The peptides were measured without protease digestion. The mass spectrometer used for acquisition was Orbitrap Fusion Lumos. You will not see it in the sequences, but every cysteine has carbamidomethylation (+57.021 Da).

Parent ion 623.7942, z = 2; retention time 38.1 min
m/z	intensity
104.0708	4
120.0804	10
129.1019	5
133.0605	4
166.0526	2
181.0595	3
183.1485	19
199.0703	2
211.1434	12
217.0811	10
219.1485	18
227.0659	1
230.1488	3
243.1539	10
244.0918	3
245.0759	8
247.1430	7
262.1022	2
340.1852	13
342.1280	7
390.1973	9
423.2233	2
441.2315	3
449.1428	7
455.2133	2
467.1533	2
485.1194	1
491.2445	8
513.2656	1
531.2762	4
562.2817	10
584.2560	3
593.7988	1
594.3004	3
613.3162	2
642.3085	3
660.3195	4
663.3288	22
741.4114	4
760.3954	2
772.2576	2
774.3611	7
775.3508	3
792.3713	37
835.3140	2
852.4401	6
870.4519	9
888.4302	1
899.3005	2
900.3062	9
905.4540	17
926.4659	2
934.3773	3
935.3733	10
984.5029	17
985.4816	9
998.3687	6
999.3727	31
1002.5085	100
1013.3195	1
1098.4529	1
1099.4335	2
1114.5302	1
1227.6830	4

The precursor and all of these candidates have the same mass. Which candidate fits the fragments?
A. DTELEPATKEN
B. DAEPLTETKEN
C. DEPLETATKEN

C; DEPLETATKEN. Counting the matched b and y ions gives 8 for A, 6 for B and 15 for C.

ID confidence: 0.99
Fragment annotation: {"y(1)": 133.0605, "y(2)": 262.1022, "y(3)": 390.1973, "y(4)": 491.2445, "y(5)": 562.2817, "y(6)": 663.3288, "y(7)": 792.3713, "y(8)": 905.4540, "y(9)": 1002.5085, "b(2)": 245.0759, "b(3)": 342.1280, "b(4)": 455.2133, "b(5)": 584.2560, "b(9)": 985.4816, "b(10)": 1114.5302, "y(2)-H2O": 244.0918, "y(7)-H2O": 774.3611, "y(7)-NH3": 775.3508, "y(8)-NH3": 888.4302, "y(9)-H2O": 984.5029, "b(2)-H2O": 227.0659, "a(2)": 217.0811, "internal PL-CO": 183.1485, "internal PL": 211.1434, "internal TK": 230.1488, "internal EPL": 340.1852, "internal PLET": 441.2315, "internal PLETAT": 613.3162}